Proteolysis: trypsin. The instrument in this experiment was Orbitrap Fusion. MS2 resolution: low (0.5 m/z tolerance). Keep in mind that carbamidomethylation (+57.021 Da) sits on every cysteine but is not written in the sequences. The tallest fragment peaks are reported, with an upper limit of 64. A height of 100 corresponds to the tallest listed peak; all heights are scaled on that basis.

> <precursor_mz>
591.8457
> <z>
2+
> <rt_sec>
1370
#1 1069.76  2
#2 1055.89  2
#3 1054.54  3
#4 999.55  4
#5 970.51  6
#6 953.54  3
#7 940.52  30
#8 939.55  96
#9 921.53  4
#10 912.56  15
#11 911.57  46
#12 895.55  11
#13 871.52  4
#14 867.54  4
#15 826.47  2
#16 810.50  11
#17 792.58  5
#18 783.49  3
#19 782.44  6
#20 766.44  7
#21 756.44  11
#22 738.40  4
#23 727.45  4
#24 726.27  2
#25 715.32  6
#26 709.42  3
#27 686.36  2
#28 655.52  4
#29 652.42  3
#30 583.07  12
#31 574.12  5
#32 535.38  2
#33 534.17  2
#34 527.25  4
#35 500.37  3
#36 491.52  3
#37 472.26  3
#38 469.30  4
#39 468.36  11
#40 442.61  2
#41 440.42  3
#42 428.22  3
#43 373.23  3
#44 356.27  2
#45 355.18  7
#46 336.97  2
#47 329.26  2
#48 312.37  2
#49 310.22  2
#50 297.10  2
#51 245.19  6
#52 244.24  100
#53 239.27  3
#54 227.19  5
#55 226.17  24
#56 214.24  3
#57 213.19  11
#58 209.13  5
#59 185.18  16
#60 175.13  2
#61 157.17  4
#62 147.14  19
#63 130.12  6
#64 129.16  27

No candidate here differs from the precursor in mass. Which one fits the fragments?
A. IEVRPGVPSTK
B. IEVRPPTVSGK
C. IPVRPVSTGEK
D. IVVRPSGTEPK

Candidate D. Matching the b and y ions to the spectrum gives 6 for A, 5 for B, 4 for C and 16 for D.

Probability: 99%
Annotated peaks: 147.14 = y1; 244.24 = y2; 373.23 = y3; 715.32 = y7; 871.52 = y8; 970.51 = y9; 535.38 = y10²⁺; 213.19 = b2; 312.37 = b3; 468.36 = b4; 652.42 = b6; 709.42 = b7; 810.50 = b8; 939.55 = b9; 129.16 = y1-H2O; 226.17 = y2-H2O; 355.18 = y3-H2O; 953.54 = y9-NH3; 792.58 = b8-H2O; 921.53 = b9-H2O; 185.18 = a2; 440.42 = a4; 911.57 = a9; 583.07 = precursor-H2O²⁺; 469.30 = b4 isotope; 940.52 = b9 isotope